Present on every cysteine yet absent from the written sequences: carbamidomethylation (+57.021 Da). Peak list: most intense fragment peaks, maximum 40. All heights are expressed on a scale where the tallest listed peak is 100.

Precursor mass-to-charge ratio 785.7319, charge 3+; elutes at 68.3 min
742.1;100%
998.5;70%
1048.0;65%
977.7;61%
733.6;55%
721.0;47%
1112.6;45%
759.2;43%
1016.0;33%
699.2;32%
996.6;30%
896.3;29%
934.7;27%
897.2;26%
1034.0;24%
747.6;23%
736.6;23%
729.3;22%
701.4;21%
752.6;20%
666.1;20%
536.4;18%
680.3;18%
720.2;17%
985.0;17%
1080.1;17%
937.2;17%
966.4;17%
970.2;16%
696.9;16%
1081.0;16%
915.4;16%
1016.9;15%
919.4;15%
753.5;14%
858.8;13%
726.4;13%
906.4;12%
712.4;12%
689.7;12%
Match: DATEKRITPM[Oxidation]GGFVRYGVVEN (good)
Formula: C102H163N29O33S
Precursor error: +2.1 ppm
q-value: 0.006
Matched peaks: {"742.1": "b20 3+", "998.5": "b18 2+", "1048.0": "b19 2+", "721.0": "y13 2+", "747.6": "y20 3+", "701.4": "b6", "680.3": "y6", "970.2": "y17 2+", "915.4": "b8", "906.4": "y16 2+"}

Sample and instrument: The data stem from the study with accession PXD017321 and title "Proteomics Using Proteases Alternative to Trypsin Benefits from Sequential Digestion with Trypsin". Sample organism: Schizosaccharomyces pombe OY26. The sample: strain: oy26; material: whole cell lysate; extract: in-gel digest with AspN. Digestion protease: Asp-N. Acquisition details: instrument LTQ Orbitrap Elite, fragmentation CID. Fragment tolerance: 0.5 m/z.